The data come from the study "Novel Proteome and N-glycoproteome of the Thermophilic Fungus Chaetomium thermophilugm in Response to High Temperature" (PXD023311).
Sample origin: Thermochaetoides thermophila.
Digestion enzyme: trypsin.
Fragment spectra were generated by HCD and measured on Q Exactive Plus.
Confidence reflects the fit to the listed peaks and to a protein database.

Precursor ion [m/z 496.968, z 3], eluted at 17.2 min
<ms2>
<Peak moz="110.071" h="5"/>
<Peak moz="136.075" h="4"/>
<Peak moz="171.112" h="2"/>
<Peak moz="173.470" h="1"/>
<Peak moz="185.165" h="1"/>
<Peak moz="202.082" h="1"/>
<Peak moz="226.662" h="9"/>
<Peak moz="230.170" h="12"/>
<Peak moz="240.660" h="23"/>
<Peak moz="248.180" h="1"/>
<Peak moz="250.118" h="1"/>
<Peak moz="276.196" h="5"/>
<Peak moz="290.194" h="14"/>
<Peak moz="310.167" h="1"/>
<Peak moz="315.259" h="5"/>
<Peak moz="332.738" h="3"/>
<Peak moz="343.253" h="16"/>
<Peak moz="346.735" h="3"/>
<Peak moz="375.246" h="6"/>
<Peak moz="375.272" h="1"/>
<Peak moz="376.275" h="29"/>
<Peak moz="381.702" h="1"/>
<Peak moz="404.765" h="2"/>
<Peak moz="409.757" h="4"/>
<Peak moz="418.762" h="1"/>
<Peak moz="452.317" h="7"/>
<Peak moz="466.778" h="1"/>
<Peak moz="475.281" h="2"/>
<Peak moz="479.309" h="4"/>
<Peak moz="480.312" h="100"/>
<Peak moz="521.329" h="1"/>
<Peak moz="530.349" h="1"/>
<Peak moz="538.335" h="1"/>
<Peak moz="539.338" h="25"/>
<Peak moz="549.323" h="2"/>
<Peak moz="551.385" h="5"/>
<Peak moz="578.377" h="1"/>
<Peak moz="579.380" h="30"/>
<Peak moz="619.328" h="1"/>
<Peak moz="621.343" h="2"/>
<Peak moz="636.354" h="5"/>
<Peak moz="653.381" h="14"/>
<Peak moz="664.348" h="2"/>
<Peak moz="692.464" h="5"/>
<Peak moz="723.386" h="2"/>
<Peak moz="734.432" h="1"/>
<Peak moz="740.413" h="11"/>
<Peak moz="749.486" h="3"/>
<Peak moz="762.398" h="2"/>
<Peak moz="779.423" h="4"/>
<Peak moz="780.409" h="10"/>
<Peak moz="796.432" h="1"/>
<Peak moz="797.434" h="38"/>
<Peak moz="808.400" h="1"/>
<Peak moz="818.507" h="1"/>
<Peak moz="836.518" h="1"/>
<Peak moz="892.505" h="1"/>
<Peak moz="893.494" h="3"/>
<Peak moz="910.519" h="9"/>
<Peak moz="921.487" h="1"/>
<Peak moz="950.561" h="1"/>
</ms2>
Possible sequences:
1. [TMT6plex]-IHVLGSNYK[TMT6plex] (almost certain)
Formula: C63[13C]8H115N15[15N]2O17
Calculated mass: 1487.8866 Da
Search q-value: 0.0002
Protein: CRAL-TRIO domain-containing protein (CTHT_0016350, G0S286)
Stretches of unproven order: none
Fragment ions: y1 376.275; y2 539.338; y3 653.381; y4 740.413; y5 797.434; y6 910.519; b1 343.253; b2 480.312; b2^2 240.660; b3 579.380; b3^2 290.194; b4 692.464; b4^2 346.735; b5 749.486; b5^2 375.246; b6 836.518; b6^2 418.762; b7 950.561; y2-H2O 521.329; y3-NH3 636.354; y4-NH3 723.386; y5-H2O 779.423; y5-NH3 780.409; y6-H2O 892.505; y6-NH3 893.494; b6-H2O 818.507; b6-H2O^2 409.757; b7-H2O^2 466.778; a1 315.259; a2 452.317; a3 551.385; int(LG) 171.112; int(SN) 202.082; immonium H 110.071; immonium Y 136.075; tag ion 230.170